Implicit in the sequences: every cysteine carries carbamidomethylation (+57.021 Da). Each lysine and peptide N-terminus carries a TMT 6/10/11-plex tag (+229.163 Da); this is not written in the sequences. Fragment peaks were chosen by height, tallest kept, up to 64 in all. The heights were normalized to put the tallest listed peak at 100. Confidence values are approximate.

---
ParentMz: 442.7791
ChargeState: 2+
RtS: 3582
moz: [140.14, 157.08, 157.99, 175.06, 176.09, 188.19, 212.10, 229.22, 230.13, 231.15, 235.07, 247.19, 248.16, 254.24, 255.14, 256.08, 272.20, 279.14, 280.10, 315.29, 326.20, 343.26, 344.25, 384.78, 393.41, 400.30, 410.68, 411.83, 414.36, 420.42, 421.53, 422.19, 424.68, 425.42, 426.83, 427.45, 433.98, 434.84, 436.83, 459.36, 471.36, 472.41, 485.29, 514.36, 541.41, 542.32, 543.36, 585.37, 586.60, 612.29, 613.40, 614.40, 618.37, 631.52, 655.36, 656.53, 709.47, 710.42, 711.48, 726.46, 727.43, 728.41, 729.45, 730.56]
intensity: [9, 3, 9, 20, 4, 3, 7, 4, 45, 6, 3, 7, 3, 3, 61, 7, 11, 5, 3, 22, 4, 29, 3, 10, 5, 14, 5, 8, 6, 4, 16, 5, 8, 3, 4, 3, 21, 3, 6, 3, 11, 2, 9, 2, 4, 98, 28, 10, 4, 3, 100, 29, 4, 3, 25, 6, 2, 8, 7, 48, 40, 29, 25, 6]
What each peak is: y1 +R = 175.06, y2 +P = 272.20, y4 +AA = 414.36, y5 +A = 485.29, y6 +G = 542.32, b2 +LG = 400.30, b3 +A = 471.36, b5 +AA = 613.40, b6 +P = 710.42, y1-H2O = 157.08, y2-H2O = 254.24, y2-NH3 = 255.14, y3-NH3 = 326.20, a1 = 315.29, a4 = 514.36, a5 = 585.37, y3 or b1 = 343.26, p-H2O^2 = 433.98, b3 iso1 = 472.41, y6 iso1 = 543.36, b5 iso1 = 614.40
Proposed sequence: LGAAAPR, near certain
Modifications: only the fixed ones; Cleavages seen: 5 of 6; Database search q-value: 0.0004; From protein: 2'-5'-oligoadenylate synthase 3 (OAS3, Q9Y6K5); Protein's organism: Homo sapiens; Neutral mass: 883.544 Da

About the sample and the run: Biological source: Homo sapiens. Protein cleavage by trypsin. Tandem mass spectra were obtained on Orbitrap Fusion by means of CID fragmentation. Fragment tolerance: 0.5 m/z.